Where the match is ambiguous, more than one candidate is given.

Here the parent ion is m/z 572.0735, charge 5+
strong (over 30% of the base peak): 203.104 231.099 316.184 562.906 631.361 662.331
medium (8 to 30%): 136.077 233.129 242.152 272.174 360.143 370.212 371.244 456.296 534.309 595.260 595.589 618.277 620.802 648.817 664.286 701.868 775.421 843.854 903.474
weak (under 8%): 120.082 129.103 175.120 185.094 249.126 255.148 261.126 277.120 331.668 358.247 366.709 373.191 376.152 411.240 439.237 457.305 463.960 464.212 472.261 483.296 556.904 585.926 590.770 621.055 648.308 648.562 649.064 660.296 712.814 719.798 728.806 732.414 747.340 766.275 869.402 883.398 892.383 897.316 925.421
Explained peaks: 175.12 [y1 +R], 272.17 [y2 +P], 371.24 [y3 +V], 534.31 [y4 +Y], 631.36 [y5 +P], 316.18 [y5++], 732.41 [y6 +T], 366.71 [y6++], 231.10 [b2 +TE], 360.14 [b3 +E], 843.85 [b16++], 562.91 [b16+++], 892.38 [b17++ +P], 595.26 [b17+++], 255.15 [y2-NH3], 203.10 [a2], 233.13 [int(PY-CO)], 249.13 [int(FT)], 261.13 [int(PY)], 439.24 [int(PPPF)], 120.08 [imm(F)], 136.08 [imm(Y)], 595.59 [b17+++ isotope]
Putative peptide: TEEPASDKGSEAEAHM(+15.99)PPPFTPYVPR 90%
Modifications: oxidation on M16; Molecular formula: C125H186N32O43S; Calculated mass: 2855.3072 Da; Precursor error: +8.4 ppm; Explained intensity: 60%; Protein: Mechanosensitive cation channel TMEM63A (TMEM63A, O94886); Protein positions: 730-755; Organism: Homo sapiens; Measured neutral mass: 2855.331 Da

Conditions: Species: Homo sapiens. Proteins were subjected to digestion with trypsin. Fragmented using HCD.